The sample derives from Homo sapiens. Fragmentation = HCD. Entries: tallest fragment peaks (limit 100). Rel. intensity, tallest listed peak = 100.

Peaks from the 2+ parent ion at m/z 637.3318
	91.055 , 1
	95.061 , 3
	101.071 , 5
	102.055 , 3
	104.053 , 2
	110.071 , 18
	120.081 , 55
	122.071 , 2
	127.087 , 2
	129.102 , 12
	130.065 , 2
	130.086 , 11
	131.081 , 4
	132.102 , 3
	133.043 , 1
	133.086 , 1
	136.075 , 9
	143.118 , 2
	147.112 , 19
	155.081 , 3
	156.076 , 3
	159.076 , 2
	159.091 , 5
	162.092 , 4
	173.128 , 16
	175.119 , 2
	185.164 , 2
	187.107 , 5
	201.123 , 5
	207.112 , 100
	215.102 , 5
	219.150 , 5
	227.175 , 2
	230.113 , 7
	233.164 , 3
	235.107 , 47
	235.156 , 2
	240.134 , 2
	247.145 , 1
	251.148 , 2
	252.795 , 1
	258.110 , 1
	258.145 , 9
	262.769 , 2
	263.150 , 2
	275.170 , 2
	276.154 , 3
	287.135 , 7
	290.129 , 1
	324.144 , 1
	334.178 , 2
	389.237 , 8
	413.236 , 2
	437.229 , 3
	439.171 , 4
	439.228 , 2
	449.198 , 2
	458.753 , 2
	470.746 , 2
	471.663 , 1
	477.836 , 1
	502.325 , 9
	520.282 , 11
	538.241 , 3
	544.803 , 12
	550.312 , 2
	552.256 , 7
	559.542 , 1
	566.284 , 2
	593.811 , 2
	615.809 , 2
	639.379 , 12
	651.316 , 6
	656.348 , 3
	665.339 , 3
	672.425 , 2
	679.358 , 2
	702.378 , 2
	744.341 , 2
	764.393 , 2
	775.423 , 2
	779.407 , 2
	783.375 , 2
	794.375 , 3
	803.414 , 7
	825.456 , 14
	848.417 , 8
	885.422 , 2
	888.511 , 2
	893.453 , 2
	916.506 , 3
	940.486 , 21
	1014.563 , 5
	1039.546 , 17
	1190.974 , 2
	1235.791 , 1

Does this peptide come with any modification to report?
No, none to report.

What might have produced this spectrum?
SFVDWHLLEK
Confidence: 0.99

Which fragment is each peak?
immonium E 102.055, immonium H 110.071, immonium F 120.081, y1-H2O 129.102, y1-NH3 130.086, y1 147.112, immonium W 159.091, internal-VD-CO 187.107, a2 207.112, internal-VD 215.102, internal-FV-CO 219.150, internal-LL 227.175, b2 235.107, internal-FV 247.145, internal-HL 251.148, y2-H2O 258.145, y2 276.154, internal-WH 324.144, b3 334.178, y3 389.237, y6²⁺ 413.236, internal-WHL 437.229, internal-DWH 439.171, b4 449.198, y7²⁺ 470.746, y4 502.325, y8²⁺ 520.282, internal-VDWH 538.241, internal-WHLL 550.312, internal-DWHL 552.256, y9²⁺ 593.811, y5 639.379, y6 825.456, b7 885.422, y7 940.486, y8 1039.546

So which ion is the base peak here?
The peak at m/z 207.112 is the ion a2, which here means the first 2 residues (SF), charge 1+, minus CO.

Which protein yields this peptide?
Zinc finger and BTB domain-containing protein 39 (ZBTB39, O15060), residues 516 to 525.